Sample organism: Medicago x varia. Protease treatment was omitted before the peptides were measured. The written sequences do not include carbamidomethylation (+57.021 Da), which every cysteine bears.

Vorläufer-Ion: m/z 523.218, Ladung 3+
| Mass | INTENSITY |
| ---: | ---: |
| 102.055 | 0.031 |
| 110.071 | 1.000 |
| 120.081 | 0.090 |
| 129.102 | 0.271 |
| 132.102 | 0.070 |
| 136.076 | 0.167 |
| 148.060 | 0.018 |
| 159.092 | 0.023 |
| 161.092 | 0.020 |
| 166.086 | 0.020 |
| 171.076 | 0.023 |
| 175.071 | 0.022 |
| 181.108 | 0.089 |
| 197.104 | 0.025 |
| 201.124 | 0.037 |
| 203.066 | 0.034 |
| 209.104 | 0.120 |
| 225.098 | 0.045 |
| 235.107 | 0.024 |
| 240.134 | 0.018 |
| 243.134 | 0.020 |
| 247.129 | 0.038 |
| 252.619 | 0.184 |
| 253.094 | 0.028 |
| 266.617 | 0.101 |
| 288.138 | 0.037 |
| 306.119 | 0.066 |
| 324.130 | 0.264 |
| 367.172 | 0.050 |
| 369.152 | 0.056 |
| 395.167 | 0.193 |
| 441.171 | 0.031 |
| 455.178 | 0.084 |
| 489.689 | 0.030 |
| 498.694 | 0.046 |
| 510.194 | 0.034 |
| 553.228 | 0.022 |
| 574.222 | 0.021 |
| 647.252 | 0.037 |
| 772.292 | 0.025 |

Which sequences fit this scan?
1. HADAHDFDSHTSDL (prob. 0.99)

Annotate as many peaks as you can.
132.102 (y1); 247.129 (y2); 209.104 (b2); 324.130 (b3); 395.167 (b4); 266.617 (b5²⁺); 647.252 (b6); 455.178 (b8²⁺); 498.694 (b9²⁺); 306.119 (b3-H2O); 489.689 (b9-H2O²⁺); 181.108 (a2); 367.172 (a4); 175.071 (internal DS-CO); 197.104 (internal SH-CO); 203.066 (internal DS); 225.098 (internal SH); 253.094 (internal HD); 441.171 (internal DSHT); 110.071 (immonium H); 120.081 (immonium F)